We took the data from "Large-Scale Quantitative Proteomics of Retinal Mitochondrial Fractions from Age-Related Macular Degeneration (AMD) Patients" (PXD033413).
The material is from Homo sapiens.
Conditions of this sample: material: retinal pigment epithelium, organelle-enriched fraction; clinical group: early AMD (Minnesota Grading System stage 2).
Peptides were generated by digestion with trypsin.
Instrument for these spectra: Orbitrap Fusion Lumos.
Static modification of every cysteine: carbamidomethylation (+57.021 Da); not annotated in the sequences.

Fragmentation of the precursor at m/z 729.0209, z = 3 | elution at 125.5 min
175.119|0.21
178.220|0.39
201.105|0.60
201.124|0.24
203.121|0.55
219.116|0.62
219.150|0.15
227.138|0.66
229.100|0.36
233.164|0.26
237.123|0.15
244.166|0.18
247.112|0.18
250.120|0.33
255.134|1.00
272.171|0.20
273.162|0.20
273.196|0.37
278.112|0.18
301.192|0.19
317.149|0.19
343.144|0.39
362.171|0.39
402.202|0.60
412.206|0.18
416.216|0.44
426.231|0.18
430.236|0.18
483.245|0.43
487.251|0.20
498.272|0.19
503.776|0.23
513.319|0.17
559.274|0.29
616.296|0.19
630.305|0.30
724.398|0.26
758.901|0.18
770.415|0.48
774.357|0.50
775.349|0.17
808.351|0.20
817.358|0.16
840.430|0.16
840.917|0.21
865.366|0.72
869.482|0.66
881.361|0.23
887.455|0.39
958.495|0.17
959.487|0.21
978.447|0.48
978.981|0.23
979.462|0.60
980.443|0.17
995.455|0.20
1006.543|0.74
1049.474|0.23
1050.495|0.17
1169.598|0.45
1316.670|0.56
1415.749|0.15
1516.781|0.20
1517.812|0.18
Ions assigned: 175.119 = y(1) | 272.171 = y(2) | 513.319 = y(4) | 770.415 = y(6) | 869.482 = y(7) | 1006.543 = y(8) | 503.776 = y(8)(2+) | 1169.598 = y(9) | 1316.670 = y(10) | 1415.749 = y(11) | 1516.781 = y(12) | 758.901 = y(12)(2+) | 840.430 = y(13)(2+) | 978.981 = y(15)(2+) | 229.100 = b(2) | 343.144 = b(3) | 201.105 = a(2)
Leading candidate: PMNYYTVFYHVQEQLPR [almost certain]
Formula: C102H145N25O27S
Explained intensity: 29%
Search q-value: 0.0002
Observed mass: 2184.041 Da